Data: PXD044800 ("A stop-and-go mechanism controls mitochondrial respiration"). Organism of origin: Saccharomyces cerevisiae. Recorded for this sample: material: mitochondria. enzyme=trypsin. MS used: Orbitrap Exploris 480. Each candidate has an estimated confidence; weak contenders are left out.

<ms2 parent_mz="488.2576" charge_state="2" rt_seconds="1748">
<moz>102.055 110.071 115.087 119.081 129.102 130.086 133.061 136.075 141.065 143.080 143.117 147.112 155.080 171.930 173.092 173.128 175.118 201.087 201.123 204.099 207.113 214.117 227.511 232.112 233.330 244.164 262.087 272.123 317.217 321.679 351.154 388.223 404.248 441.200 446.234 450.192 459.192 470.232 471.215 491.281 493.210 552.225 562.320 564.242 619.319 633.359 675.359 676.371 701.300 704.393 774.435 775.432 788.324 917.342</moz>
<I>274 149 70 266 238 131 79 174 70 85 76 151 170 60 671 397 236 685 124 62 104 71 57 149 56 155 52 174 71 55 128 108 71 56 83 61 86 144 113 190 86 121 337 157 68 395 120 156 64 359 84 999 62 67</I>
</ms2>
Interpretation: AEAAAASSGLK
Confidence in the match: 0.99
Other candidates: none found
Modifications: none
Monoisotopic mass: 974.5033 Da
Precursor error: -2.7 ppm
Matched intensity: 55%
Bonds covered: 8 of 10
Protein match: ATP synthase subunit delta, mitochondrial (ATP16, Q12165)
Measured neutral mass: 974.501 Da
Cleavage: one end was not made by the enzyme
Order not fixed by the main ion series: A1-E2, G9-L10
Fragment ions: 102.06 immonium E | 115.09 internal-AA-28 | 129.10 y1-18 | 130.09 y1-17 | 143.08 internal-AA | 147.11 y1 | 173.09 a2 | 201.09 b2 | 214.12 internal-AAA | 272.12 b3 | 317.22 y3 | 388.22 y9^2 | 404.25 y4 | 491.28 y5 | 562.32 y6 | 633.36 y7 | 704.39 y8 | 775.43 y9